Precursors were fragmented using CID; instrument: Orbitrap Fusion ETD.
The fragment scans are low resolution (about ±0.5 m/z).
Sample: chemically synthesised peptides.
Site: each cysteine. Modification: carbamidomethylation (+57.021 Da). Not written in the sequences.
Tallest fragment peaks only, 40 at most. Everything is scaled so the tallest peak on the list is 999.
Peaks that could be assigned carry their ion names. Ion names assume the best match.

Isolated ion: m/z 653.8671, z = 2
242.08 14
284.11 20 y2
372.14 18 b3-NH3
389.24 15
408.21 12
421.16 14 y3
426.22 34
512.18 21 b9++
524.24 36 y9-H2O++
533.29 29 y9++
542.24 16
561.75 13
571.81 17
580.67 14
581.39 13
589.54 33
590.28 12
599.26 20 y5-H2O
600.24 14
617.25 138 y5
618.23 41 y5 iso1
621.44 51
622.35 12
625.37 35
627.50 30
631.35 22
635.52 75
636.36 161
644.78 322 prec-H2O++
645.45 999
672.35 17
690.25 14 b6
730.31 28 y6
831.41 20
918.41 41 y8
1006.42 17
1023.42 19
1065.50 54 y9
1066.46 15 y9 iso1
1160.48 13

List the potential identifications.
{"QLFSTLPVHHK": "confident, 99%"}

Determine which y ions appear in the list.
y2, y3, y5, y6, y8 and y9.

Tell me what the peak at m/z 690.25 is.
m/z 690.25, ion b6, the first 6 residues (QLFSTL), charge 1+.

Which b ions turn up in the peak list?
b6 and b9.